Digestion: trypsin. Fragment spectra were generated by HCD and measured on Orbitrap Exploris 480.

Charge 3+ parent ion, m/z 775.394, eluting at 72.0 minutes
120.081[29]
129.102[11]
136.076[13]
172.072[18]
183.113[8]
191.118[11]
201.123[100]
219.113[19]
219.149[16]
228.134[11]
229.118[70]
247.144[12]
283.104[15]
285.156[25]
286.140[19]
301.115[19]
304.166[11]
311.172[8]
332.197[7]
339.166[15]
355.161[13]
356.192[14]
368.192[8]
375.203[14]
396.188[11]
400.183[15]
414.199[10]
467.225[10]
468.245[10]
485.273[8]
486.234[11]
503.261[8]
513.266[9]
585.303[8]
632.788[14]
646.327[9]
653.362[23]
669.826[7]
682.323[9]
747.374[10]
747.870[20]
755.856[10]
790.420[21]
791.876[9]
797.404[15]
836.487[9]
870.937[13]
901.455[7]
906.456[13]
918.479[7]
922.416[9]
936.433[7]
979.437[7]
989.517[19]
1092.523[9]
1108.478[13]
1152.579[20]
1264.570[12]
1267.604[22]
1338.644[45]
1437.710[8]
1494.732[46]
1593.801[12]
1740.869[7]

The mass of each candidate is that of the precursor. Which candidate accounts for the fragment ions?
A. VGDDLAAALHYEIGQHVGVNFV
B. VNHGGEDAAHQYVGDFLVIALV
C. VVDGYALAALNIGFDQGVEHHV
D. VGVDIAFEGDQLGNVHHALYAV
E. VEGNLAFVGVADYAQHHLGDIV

VEGNLAFVGVADYAQHHLGDIV (E).

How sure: 0.99
Fragment matches: 201.123 (a2), 229.118 (b2), 1494.732 (y14), 1338.644 (y12), 120.081 (F immonium), 285.156 (int. GNL), 653.362 (y6), 1267.604 (y11), 790.420 (y7), 747.870 (y14++), 1152.579 (y10), 989.517 (y9), 286.140 (b3), 301.115 (int. EGN), 219.113 (int. AF), 172.072 (int. GN), 219.149 (int. FV-CO), 283.104 (int. EGN-H2O), 400.183 (b4), 797.404 (y15++), 375.203 (int. AFVG), 356.192 (int. GNLA), 136.076 (Y immonium), 870.937 (y16++), 906.456 (y17++), 1593.801 (y15), 247.144 (int. FV), 228.134 (int. NL), 191.118 (int. AF-CO), 304.166 (int. FVG), 414.199 (int. EGNL), 513.266 (b5), 1437.710 (y13), 485.273 (a5), 1740.869 (y16), 332.197 (int. LAF), 669.826 (y12++), 918.479 (y8), 901.455 (y8-NH3)